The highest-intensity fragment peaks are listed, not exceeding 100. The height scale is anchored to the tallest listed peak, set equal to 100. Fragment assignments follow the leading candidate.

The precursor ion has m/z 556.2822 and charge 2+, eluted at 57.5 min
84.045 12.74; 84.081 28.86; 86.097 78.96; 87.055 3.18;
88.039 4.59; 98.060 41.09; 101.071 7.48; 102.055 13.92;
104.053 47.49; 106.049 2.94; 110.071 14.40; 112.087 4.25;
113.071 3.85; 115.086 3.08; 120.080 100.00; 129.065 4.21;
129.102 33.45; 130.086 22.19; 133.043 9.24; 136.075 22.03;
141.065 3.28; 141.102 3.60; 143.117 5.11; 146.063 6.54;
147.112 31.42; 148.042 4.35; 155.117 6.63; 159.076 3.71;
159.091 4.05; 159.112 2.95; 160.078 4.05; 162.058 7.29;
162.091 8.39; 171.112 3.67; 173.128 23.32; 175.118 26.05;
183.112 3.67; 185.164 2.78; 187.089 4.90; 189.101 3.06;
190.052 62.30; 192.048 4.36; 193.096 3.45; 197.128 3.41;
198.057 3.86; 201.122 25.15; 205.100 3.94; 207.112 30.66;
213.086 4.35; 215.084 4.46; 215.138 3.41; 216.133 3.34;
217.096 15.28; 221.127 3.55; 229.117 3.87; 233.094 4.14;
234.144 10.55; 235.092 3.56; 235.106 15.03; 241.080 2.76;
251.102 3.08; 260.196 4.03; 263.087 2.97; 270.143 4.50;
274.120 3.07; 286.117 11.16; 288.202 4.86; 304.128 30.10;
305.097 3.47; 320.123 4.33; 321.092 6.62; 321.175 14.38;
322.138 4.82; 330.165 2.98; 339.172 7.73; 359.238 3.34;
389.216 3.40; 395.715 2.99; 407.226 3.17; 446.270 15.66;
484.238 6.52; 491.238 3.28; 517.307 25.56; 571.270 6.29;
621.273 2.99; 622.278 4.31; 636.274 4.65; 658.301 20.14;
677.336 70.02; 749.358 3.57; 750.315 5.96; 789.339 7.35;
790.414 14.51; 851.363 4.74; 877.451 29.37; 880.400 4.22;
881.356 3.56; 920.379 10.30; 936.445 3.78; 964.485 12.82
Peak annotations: 175.118 y1 +R, 288.202 y2 +L, 359.238 y3 +A, 446.270 y4 +S, 517.307 y5 +A, 677.336 y6 +C[Carbamidomethyl], 339.172 y6(2+), 790.414 y7 +I, 395.715 y7(2+), 877.451 y8 +S, 964.485 y9 +S, 235.106 b2 +FS, 322.138 b3 +S, 330.165 y6-H2O(2+), 217.096 b2-H2O, 304.128 b3-H2O, 207.112 a2, 141.065 int. AS-H2O, 159.076 int. AS, 173.128 int. SI-CO, 183.112 int. SI-H2O, 201.122 int. SI, 274.120 int. IC[Carbamidomethyl], 86.097 L/I immonium, 112.087 R-NH3 immonium, 120.080 F immonium, 133.043 C(cam) immonium
Interpretation: FSSIC[Carbamidomethyl]ASALR
P(correct): 99%
Other possibilities: none found
Theoretical neutral mass: 1110.5492 Da
Explained intensity: 47%
Cleavages seen: 9 of 9
Neutral mass: 1110.550 Da
Stretches of unproven order: none

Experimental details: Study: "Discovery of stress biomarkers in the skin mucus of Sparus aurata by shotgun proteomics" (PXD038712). Sample: Sparus aurata. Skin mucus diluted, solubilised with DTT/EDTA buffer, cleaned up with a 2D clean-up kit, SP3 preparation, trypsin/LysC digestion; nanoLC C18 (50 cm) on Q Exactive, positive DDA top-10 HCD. Sample conditions: material: skin mucus; treatment: hypoxia. The protease used was trypsin. Instrument for these spectra: Q Exactive.